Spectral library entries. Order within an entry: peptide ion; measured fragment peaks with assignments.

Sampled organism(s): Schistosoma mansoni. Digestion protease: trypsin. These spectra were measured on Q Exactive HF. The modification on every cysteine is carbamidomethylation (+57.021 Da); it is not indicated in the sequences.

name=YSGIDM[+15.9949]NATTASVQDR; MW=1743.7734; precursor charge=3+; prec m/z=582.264
136.075 | 100 <imm(Y)>; 604.302 | 89 <y5>; 776.388 | 78 <y7>;
877.440 | 53 <y8>; 675.340 | 46 <y6>; 175.118 | 45 <y1>;
198.605 | 30; 517.274 | 24 <y4>; 841.416 | 22;
579.282 | 22; 223.108 | 21 <a2>; 215.139 | 21;
418.204 | 21 <y3>; 251.102 | 20 <b2>; 398.209 | 18;
167.092 | 17; 143.118 | 15; 129.102 | 14;
653.341 | 14; 515.281 | 13; 805.420 | 11;
380.199 | 10; 120.080 | 10; 930.464 | 9 <y9-H2O>;
968.479 | 9; 158.092 | 9 <y1-NH3>; 868.351 | 8 <b8>;
949.484 | 8; 290.113 | 8 <b3-H2O>; 772.185 | 8;
1301.553 | 7; 780.292 | 7 <b7-NH3>; 650.316 | 7;
199.071 | 7; 244.092 | 7 <int(QD)>; 857.466 | 7;
263.068 | 6 <int(DM[+15.9949])>; 159.113 | 6; 665.249 | 6;
130.086 | 5
Assignment confidence: 0.99

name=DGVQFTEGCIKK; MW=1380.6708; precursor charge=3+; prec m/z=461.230
129.102 | 100 <y1-H2O>; 672.382 | 62; 120.081 | 43 <imm(F)>;
605.343 | 40 <y5>; 835.433 | 40 <y7>; 147.113 | 33 <y1>;
136.075 | 30; 652.303 | 30; 562.274 | 27;
175.119 | 22; 734.383 | 22 <y6>; 143.118 | 20;
308.171 | 20; 765.386 | 20; 130.086 | 19 <y1-NH3>;
101.071 | 18 <imm(Q)>; 709.344 | 17; 226.118 | 17;
102.055 | 17 <imm(E)>; 634.299 | 17; 242.186 | 17;
982.503 | 16 <y8>; 537.279 | 14; 110.071 | 13;
751.436 | 13; 231.113 | 13; 551.294 | 12;
421.256 | 12; 402.247 | 11; 198.155 | 11;
399.060 | 11; 275.208 | 10 <y2>; 315.176 | 10;
452.224 | 10; 195.087 | 9; 173.055 | 9 <b2>;
145.060 | 9 <a2>; 486.302 | 9; 214.053 | 8;
456.292 | 8
Assignment confidence: 0.99